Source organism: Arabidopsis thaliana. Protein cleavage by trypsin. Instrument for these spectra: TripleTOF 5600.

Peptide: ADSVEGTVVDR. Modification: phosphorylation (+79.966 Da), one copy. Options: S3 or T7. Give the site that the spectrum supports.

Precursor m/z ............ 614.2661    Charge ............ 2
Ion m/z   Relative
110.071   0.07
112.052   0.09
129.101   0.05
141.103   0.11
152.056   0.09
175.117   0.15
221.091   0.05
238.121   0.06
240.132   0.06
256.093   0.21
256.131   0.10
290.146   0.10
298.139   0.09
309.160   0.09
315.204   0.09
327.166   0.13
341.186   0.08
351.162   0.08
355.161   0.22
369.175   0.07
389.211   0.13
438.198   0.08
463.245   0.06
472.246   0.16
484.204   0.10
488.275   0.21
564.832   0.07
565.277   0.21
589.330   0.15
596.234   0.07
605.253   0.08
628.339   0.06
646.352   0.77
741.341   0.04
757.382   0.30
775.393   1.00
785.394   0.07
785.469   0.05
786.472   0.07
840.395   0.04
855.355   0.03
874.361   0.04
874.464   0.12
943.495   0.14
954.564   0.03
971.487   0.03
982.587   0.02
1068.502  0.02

y5 at 589.330, y6 at 646.352 and y7 at 775.393 will fit S3 but will not fit T7. S3 is the modified position, so the peptide reads ADS(ph)VEGTVVDR.

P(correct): 99%
Annotation: 175.12 y1 | 256.09 b3-H3PO4 | 290.15 y2 | 355.16 b4-H3PO4 | 389.21 y3 | 472.25 y9-H3PO4++ | 484.20 b5-H3PO4 | 488.28 y4 | 565.28 prec-H3PO4++ | 589.33 y5 | 605.25 prec-H2O++ | 628.34 y6-H2O | 646.35 y6 | 741.34 b8-H3PO4 | 757.38 y7-H2O | 775.39 y7 | 874.46 y8 | 943.50 y9-H3PO4